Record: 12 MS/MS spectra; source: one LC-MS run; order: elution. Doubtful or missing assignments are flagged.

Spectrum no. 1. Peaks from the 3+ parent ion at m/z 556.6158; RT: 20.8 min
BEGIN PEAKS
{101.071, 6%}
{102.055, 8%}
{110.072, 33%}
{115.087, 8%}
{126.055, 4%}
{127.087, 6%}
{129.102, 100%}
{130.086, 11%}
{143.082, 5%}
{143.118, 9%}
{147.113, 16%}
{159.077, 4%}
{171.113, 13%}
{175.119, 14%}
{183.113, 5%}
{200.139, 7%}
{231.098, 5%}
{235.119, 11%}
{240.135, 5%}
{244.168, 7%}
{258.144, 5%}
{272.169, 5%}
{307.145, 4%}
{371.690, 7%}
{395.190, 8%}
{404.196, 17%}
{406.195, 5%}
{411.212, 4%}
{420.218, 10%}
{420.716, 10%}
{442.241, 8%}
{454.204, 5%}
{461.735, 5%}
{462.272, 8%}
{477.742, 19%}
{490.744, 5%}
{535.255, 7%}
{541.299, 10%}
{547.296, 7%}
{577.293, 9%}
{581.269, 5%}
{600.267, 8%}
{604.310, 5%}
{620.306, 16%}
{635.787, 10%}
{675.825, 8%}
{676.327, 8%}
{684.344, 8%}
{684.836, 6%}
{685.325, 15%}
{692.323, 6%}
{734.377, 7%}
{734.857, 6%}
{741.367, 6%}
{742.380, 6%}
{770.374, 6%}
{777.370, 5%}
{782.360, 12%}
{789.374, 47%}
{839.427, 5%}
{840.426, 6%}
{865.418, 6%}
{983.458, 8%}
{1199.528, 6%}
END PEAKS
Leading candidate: KAVVASEGHPDDSLSR
P(correct): 0.99
Share of listed intensity explained: 33%; Order not shown by the fragments: S6-E7, G8-H9, S13-S15
Marked peaks: {"102.055": "imm(E)", "110.072": "imm(H)", "175.119": "y1", "183.113": "b2-NH3", "200.139": "b2", "240.135": "VAS-H2O internal", "258.144": "VAS internal", "395.190": "y7^2", "462.272": "y4", "577.293": "y5", "600.267": "y11^2", "635.787": "y12^2", "685.325": "y13^2", "692.323": "y6", "734.857": "y14^2", "770.374": "y15^2", "789.374": "y7", "983.458": "y9", "1199.528": "y11"}

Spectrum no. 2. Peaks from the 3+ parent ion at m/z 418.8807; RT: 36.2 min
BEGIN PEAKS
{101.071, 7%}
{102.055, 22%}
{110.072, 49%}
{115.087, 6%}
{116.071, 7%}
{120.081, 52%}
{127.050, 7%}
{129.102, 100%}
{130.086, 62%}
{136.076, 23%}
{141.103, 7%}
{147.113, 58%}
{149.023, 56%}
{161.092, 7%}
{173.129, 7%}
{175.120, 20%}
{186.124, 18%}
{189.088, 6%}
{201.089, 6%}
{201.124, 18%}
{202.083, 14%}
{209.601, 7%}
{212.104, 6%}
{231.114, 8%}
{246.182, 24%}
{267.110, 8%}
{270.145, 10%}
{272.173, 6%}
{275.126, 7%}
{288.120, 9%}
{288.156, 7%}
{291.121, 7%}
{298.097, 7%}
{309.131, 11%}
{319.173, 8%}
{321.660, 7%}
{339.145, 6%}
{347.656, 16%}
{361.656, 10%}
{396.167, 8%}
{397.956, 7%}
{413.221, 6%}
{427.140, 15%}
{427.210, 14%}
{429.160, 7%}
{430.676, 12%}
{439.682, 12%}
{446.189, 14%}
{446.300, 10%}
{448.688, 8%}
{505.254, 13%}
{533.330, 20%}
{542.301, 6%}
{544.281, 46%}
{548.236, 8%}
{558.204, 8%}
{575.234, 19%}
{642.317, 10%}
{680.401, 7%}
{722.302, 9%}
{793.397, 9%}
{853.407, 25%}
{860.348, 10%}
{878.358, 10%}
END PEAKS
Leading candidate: GNHHEFSSLVK
P(correct): 0.99
Share of listed intensity explained: 53%; Order not shown by the fragments: G1-H3
Marked peaks: {"102.055": "imm(E)", "110.072": "imm(H)", "120.081": "imm(F)", "129.102": "y1-H2O", "130.086": "y1-NH3", "147.113": "y1", "246.182": "y2", "270.145": "SSL-H2O internal", "288.120": "b5^2", "288.156": "SSL internal", "291.121": "b3-H2O", "309.131": "b3", "361.656": "b6^2", "396.167": "b7-H2O^2", "429.160": "b4-NH3", "439.682": "b8-H2O^2", "446.189": "b4", "446.300": "y4", "448.688": "b8^2", "533.330": "y5", "558.204": "b5-NH3", "575.234": "b5", "680.401": "y6", "722.302": "b6", "878.358": "b8-H2O"}
Probably co-isolated: TSNVPNHWSGR, 3+, precursor 418.87. Ions: y1 175.120, b2 189.088, y3 319.173, y4 505.254, y5 642.317, y7 853.407

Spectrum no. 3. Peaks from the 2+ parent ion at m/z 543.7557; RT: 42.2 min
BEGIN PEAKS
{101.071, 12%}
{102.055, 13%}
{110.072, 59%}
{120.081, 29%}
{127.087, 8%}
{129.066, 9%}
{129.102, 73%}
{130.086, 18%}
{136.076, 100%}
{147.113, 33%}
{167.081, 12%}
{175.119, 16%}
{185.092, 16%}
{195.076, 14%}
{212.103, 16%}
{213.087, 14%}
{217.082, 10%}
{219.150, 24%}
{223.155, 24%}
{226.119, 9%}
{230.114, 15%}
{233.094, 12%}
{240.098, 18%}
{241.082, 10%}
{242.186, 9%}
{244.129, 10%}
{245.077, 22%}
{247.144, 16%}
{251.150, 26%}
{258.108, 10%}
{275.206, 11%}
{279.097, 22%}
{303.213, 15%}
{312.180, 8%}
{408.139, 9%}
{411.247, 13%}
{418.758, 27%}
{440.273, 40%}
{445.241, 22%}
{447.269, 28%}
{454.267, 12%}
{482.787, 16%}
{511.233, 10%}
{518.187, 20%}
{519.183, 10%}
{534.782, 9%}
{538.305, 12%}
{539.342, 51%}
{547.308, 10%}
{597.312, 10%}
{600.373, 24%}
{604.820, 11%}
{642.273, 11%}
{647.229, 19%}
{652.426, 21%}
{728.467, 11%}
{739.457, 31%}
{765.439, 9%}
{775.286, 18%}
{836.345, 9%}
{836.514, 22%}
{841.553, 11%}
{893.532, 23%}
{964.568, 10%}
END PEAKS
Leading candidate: HLMEMPSNK
P(correct): 0.99
Share of listed intensity explained: 24%; Order not shown by the fragments: H1-L2, M3-E4, P6-N8
Marked peaks: {"102.055": "imm(E)", "110.072": "imm(H)", "129.102": "y1-H2O", "130.086": "y1-NH3", "147.113": "y1", "223.155": "a2", "244.129": "y2-NH3", "251.150": "b2", "445.241": "y4", "511.233": "b4", "642.273": "b5"}
Probably co-isolated: QEYDEAGPSIVHRK, 3+, precursor 543.60. Ions: b2 258.108, y2 303.213, y3 440.273, y4 539.342, y5 652.426, y6 739.457, y7 836.514, y8 893.532, y9 964.568

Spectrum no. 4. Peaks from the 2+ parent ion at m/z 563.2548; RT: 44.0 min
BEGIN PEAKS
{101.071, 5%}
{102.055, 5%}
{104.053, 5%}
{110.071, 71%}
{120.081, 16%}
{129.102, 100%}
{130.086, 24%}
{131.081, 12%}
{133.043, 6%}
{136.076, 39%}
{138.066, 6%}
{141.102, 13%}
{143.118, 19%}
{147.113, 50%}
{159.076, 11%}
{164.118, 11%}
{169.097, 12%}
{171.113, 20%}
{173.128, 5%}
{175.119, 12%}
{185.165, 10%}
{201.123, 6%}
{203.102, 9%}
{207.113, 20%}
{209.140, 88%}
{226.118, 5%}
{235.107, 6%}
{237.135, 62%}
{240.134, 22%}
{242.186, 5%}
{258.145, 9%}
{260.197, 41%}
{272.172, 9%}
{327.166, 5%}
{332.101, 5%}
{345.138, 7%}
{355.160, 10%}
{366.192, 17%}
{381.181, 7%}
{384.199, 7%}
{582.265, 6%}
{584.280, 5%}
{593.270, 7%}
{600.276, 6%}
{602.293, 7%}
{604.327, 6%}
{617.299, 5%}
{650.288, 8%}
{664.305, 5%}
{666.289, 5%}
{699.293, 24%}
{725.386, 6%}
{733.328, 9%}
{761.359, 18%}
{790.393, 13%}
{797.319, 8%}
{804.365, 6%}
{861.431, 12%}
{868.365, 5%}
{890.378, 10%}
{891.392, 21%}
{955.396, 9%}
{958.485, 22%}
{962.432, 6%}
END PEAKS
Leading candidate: VASAM(ox)NTEMR
P(correct): 0.55
Not ruled out: VASAMNTEM(ox)R, 0.35
Marked peaks for the leading candidate: {"102.055": "imm(E)", "104.053": "imm(M)", "143.118": "a2", "171.113": "b2", "175.119": "y1", "240.134": "b3-H2O", "258.145": "b3", "650.288": "y5", "733.328": "y6-CH4SO", "797.319": "y6", "804.365": "y7-CH4SO", "868.365": "y7", "891.392": "y8-CH4SO", "955.396": "y8", "962.432": "y9-CH4SO"}

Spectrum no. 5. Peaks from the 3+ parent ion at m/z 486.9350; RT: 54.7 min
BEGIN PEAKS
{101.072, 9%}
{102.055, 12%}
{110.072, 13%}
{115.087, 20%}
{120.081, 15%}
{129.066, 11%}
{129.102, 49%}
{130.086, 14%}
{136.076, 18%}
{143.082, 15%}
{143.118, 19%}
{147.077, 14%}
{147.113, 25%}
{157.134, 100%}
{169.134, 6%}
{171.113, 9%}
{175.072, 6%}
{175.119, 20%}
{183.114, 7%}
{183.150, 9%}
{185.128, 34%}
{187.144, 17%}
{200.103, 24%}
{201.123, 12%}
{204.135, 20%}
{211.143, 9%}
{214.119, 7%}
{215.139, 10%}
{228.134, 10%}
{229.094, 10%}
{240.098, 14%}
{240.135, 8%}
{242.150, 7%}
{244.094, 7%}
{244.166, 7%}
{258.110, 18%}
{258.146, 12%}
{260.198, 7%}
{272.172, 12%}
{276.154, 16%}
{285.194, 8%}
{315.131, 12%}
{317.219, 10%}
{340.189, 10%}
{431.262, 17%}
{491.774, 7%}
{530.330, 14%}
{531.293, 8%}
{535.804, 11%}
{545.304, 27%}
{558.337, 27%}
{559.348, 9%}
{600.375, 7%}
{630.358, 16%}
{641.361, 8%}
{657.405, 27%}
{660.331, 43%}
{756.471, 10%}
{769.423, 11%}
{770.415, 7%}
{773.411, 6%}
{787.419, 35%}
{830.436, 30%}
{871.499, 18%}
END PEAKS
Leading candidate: SSTLAQDVVASKPR
P(correct): 0.99
Share of listed intensity explained: 17%; Order not shown by the fragments: T3-L4, A5-Q6, A10-K12
Marked peaks: {"101.072": "imm(Q)", "147.077": "a2", "175.072": "b2", "175.119": "y1", "258.110": "b3-H2O", "272.172": "y2", "491.774": "y9-NH3^2", "535.804": "y10^2", "558.337": "y5", "657.405": "y6", "756.471": "y7", "871.499": "y8"}

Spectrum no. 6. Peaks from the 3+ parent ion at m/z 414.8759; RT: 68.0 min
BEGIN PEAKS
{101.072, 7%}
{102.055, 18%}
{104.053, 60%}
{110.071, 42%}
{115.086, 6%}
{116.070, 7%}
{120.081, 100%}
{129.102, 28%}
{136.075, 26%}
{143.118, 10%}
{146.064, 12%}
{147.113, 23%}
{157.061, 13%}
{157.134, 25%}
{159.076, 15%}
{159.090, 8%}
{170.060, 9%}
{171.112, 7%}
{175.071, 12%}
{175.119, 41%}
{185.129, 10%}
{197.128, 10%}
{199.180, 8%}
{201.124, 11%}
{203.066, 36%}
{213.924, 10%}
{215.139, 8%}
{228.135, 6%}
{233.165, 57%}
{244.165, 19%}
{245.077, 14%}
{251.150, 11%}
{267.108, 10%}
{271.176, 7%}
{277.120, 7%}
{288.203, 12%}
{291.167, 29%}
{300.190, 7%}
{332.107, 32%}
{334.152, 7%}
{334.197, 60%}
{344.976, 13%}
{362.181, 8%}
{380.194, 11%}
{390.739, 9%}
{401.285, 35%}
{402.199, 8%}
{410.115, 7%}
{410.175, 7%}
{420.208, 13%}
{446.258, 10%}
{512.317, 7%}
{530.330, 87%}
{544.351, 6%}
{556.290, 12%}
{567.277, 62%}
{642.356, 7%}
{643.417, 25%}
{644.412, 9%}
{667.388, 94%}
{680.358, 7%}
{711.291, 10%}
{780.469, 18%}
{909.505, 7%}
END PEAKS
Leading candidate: MSDEIHEIIR
P(correct): 0.99
Share of listed intensity explained: 43%; Order not shown by the fragments: S2-D3
Marked peaks: {"102.055": "imm(E)", "104.053": "imm(M)", "110.071": "imm(H)", "175.119": "y1", "271.176": "y2-NH3", "288.203": "y2", "332.107": "SDE internal", "334.197": "y5^2", "362.181": "EIH-H2O internal", "380.194": "EIH internal", "390.739": "y6^2", "401.285": "y3", "446.258": "y7-H2O^2", "512.317": "y4-H2O", "530.330": "y4", "556.290": "y9^2", "667.388": "y5", "780.469": "y6", "909.505": "y7"}

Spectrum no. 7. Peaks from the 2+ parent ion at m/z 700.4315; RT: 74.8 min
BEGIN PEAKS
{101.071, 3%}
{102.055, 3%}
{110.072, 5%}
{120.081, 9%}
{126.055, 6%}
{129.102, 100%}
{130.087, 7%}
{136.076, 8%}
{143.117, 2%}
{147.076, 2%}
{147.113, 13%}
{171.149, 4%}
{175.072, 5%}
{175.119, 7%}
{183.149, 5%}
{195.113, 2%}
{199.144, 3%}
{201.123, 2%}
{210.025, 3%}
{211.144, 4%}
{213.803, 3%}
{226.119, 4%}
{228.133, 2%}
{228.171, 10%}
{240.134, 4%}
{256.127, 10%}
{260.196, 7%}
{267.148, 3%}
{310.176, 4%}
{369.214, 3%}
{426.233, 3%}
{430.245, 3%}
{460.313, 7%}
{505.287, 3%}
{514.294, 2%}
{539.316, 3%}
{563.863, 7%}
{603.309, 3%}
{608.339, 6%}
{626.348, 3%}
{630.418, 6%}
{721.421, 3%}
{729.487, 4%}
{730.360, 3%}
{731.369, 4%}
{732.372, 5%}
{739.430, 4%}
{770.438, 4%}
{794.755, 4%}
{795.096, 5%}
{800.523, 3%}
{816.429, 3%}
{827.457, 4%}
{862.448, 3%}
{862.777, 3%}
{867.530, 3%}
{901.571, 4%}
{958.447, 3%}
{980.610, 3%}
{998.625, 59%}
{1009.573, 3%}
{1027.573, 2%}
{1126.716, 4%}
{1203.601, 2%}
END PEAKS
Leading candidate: SSVKPTAVGISLIK
P(correct): 0.99
Share of listed intensity explained: 64%; Order not shown by the fragments: none
Marked peaks: {"129.102": "y1-H2O", "130.087": "y1-NH3", "147.076": "a2", "147.113": "y1", "175.072": "b2", "228.133": "AVG internal", "256.127": "b3-H2O", "260.196": "y2", "369.214": "PTAV internal", "426.233": "PTAVG internal", "460.313": "y4", "505.287": "b11-H2O^2", "514.294": "b11^2", "539.316": "PTAVGI internal", "563.863": "y11^2", "630.418": "y6", "729.487": "y7", "770.438": "b8", "800.523": "y8", "827.457": "b9", "901.571": "y9", "980.610": "y10-H2O", "998.625": "y10", "1009.573": "b11-H2O", "1027.573": "b11", "1126.716": "y11"}

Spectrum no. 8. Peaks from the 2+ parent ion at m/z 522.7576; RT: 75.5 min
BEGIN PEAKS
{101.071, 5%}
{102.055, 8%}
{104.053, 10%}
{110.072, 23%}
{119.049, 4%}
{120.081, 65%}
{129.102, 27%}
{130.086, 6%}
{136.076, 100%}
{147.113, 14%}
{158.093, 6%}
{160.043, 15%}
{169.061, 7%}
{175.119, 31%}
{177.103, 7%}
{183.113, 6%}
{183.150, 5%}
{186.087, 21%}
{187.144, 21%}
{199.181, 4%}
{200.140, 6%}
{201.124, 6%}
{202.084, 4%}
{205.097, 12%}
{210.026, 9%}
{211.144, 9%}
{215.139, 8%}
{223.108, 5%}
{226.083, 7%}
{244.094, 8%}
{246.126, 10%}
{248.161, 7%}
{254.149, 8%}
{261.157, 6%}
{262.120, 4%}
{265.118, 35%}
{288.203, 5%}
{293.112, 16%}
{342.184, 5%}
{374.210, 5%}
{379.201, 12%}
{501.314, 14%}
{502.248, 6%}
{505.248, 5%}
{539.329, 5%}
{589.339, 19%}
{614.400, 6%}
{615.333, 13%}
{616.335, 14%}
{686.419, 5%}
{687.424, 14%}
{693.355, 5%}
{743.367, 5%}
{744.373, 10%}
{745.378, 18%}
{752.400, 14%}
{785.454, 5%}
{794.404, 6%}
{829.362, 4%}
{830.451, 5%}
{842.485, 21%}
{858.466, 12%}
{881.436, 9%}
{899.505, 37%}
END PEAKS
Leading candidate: YEYPLMTK
P(correct): 0.99
Share of listed intensity explained: 35%; Order not shown by the fragments: P4-L5
Marked peaks: {"102.055": "imm(E)", "104.053": "imm(M)", "129.102": "y1-H2O", "130.086": "y1-NH3", "136.076": "imm(Y)", "147.113": "y1", "248.161": "y2", "265.118": "a2", "293.112": "b2", "342.184": "PLM internal", "374.210": "YPL internal", "379.201": "y3", "505.248": "YPLM internal", "589.339": "y5", "752.400": "y6", "881.436": "y7"}

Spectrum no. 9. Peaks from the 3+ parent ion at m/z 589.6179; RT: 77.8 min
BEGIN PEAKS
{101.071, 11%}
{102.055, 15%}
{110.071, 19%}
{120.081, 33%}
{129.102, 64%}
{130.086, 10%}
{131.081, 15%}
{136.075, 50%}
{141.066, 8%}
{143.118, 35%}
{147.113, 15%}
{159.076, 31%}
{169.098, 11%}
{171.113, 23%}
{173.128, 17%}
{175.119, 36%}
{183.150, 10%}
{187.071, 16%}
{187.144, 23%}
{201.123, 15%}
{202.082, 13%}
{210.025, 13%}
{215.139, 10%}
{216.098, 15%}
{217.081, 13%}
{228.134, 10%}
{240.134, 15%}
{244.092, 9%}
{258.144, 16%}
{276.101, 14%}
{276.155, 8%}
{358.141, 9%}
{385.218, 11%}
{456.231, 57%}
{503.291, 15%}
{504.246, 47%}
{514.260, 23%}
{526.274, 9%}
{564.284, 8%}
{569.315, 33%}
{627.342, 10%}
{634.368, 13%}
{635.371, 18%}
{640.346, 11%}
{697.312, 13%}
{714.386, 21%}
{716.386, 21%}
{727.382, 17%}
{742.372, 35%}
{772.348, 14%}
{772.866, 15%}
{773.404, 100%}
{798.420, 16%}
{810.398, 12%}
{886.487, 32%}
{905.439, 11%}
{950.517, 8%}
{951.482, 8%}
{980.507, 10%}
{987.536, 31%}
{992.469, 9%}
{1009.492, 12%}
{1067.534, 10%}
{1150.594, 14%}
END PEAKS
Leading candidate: TGGESNAYTIGFIGSHR
P(correct): 0.99
Share of listed intensity explained: 44%; Order not shown by the fragments: T1-G2, E4-A7, G14-H16
Marked peaks: {"102.055": "imm(E)", "110.071": "imm(H)", "120.081": "imm(F)", "131.081": "a2", "136.075": "imm(Y)", "141.066": "b2-H2O", "159.076": "b2", "175.119": "y1", "216.098": "b3", "240.134": "IGS-H2O internal", "244.092": "GGE internal", "258.144": "IGS internal", "276.155": "y5-H2O^2", "456.231": "y4", "569.315": "y5", "716.386": "y6", "773.404": "y7", "886.487": "y8", "987.536": "y9", "1150.594": "y10"}
Probably co-isolated: RLDEIDYSKPAAGQTPLPMEK, 4+, precursor 590.55. Ions: y1 147.113, b3 385.218, y4 504.246, b4 514.260, b5 627.342, y6 714.386, b6 742.372, b7 905.439, b8 992.469

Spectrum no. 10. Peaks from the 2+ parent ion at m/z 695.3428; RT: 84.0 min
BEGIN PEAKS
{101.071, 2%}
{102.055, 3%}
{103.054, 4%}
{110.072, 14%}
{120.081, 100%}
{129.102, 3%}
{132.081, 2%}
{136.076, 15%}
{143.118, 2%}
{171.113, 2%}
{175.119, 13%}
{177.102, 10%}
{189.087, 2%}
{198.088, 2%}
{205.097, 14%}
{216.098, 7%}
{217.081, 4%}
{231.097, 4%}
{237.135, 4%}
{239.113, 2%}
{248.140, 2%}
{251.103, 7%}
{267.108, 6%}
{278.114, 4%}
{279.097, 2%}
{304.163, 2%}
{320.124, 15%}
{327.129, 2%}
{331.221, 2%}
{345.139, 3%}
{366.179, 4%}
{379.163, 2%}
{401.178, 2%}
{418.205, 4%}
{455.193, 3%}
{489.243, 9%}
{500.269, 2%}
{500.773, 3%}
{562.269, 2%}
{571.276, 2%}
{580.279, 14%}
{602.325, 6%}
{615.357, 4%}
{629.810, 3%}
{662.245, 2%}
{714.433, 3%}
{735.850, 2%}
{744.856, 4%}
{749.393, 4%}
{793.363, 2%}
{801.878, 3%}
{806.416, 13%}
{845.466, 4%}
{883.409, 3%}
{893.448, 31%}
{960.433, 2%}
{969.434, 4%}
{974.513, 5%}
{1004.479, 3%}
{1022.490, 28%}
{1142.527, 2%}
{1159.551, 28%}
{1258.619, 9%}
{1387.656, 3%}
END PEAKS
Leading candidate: SEAQEMVQALQR
P(correct): 0.85
Share of listed intensity explained: 8%; Order not shown by the fragments: S1-E2, A3-Q4, Q8-Q11
Marked peaks: {"101.071": "imm(Q)", "102.055": "imm(E)", "175.119": "y1", "189.087": "a2", "217.081": "b2", "615.357": "y5", "714.433": "y6", "845.466": "y7", "974.513": "y8"}

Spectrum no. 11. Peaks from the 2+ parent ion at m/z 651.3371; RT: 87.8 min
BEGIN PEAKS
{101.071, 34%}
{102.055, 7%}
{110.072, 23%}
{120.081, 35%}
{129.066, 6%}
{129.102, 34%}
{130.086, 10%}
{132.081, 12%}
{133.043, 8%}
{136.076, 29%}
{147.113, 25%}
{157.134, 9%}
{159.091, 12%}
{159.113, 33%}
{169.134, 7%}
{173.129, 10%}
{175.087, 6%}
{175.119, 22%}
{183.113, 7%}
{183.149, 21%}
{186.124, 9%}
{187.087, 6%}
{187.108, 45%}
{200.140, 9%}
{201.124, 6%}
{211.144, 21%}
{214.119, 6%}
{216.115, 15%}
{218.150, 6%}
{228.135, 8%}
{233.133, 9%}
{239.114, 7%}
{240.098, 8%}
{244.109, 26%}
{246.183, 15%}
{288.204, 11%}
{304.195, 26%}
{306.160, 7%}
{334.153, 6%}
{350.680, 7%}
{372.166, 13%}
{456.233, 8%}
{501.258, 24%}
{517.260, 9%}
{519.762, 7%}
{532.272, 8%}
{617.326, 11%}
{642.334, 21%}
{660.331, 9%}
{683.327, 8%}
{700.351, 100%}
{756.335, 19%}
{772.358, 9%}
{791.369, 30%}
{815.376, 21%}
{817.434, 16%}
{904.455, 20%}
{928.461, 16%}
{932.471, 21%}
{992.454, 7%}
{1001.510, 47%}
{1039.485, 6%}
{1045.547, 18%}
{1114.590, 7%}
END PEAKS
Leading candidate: QQIDSLAEELR
P(correct): 0.99
Share of listed intensity explained: 15%; Order not shown by the fragments: D4-L6, A7-E9
Marked peaks: {"101.071": "a1", "102.055": "imm(E)", "175.119": "y1", "239.114": "b2-H2O", "240.098": "b2-NH3", "288.204": "y2", "617.326": "y5", "642.334": "p-H2O^2", "932.471": "y8", "1045.547": "y9"}

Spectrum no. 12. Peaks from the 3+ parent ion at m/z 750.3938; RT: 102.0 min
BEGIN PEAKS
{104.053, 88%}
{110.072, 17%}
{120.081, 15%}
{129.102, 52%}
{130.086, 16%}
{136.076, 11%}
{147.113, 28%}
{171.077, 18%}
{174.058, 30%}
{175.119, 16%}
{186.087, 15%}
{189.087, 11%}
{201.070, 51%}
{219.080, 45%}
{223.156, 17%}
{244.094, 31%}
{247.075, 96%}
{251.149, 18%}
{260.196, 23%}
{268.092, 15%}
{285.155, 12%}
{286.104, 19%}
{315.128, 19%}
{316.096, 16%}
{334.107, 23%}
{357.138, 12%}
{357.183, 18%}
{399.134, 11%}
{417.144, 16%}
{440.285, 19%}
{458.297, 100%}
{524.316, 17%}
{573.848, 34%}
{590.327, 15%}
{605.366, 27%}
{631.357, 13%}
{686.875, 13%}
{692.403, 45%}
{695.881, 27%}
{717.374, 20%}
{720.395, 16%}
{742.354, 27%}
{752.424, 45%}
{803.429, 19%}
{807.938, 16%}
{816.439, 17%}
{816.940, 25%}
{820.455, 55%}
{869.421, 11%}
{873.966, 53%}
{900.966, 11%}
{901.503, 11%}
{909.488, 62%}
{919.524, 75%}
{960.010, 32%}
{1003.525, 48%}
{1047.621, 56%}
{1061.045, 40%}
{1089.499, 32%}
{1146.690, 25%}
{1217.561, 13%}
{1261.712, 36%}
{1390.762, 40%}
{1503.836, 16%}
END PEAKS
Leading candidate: HIEVQILGDSAGNVVHLYER
P(correct): 0.90
Share of listed intensity explained: 9%; Order not shown by the fragments: H1-I2, E3-I6, L7-V14, H16-E19
Marked peaks: {"110.072": "imm(H)", "136.076": "imm(Y)", "175.119": "y1", "223.156": "a2", "251.149": "b2", "692.403": "a6", "717.374": "y5", "720.395": "b6", "816.439": "y6"}
Probably co-isolated: QGVQGYDMSTFIR, 2+, precursor 751.36. Ions: b2 186.087, b3 285.155, y7 869.421, y9 1089.499, y10 1217.561

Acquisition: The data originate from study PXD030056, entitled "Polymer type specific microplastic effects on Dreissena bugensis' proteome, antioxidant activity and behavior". The sample originates from Dreissena rostriformis bugensis. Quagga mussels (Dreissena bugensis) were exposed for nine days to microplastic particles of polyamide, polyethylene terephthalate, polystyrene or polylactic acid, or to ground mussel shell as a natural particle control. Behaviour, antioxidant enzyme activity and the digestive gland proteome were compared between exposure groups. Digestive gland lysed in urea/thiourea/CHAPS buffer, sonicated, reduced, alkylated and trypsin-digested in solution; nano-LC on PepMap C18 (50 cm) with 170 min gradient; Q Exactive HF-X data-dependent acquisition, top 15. Conditions of this sample: material: digestive gland. Peptides were generated by digestion with trypsin. MS used: Q Exactive HF-X.